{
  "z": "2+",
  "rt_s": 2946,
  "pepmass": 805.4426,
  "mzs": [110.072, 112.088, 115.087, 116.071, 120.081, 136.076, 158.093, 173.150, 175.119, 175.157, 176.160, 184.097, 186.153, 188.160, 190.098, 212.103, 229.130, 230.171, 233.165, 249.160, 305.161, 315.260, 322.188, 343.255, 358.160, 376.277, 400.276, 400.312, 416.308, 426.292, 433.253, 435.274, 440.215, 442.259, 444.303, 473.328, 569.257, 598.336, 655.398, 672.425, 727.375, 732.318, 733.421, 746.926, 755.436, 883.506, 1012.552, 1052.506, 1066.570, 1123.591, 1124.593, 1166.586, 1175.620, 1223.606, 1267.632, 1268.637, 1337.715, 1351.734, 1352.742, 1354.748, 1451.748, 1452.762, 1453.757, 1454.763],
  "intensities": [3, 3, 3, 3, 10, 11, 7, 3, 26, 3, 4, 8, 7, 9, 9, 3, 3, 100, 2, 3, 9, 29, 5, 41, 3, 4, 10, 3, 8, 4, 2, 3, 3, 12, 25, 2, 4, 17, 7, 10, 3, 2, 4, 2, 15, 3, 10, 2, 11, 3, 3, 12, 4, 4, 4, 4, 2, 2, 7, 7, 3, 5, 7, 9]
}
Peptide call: (tmt)-LTPNK(succ)EYIFR - fairly confident
PTMs: a TMT 6/10/11-plex tag on the N-terminus and succinylation on K5
Intensity explained: 69%
Backbone bonds with an ion: 8 of 9
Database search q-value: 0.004
Species: Mus musculus
Observed mass: 1608.871 Da
Order taken from the database: P3-N4
Matched peaks:
112.088 immonium R-NH3
120.081 immonium F
136.076 immonium Y
158.093 y_1-NH3
175.119 y_1
212.103 internal PN
230.171 whole tag
305.161 y_2-NH3
315.260 a_1
322.188 y_2
343.255 b_1
358.160 internal K(succ)E
416.308 a_2
426.292 b_2-H2O
433.253 b_5-H2O^2+
435.274 y_3
440.215 internal PNK(succ)
442.259 b_5^2+
444.303 b_2
569.257 internal PNK(succ)E
598.336 y_4
655.398 b_4
727.375 y_5
732.318 internal PNK(succ)EY
883.506 b_5
1012.552 b_6
1052.506 y_7-NH3
1166.586 y_8
1175.620 b_7
1267.632 y_9
1268.637 y_9 13C

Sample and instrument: The sample was obtained from Mus musculus. Conditions of this sample: strain: C57BL/6 background; material: tibialis anterior muscle; health: mixed: healthy and Duchenne muscular dystrophy models; time: 80 weeks of age; multiplexed genotypes: wild type, mdx, mdx52 (3 mice each); fraction: IEF fraction 53. The enzyme used for digestion was trypsin. Acquisition: HCD on Q Exactive.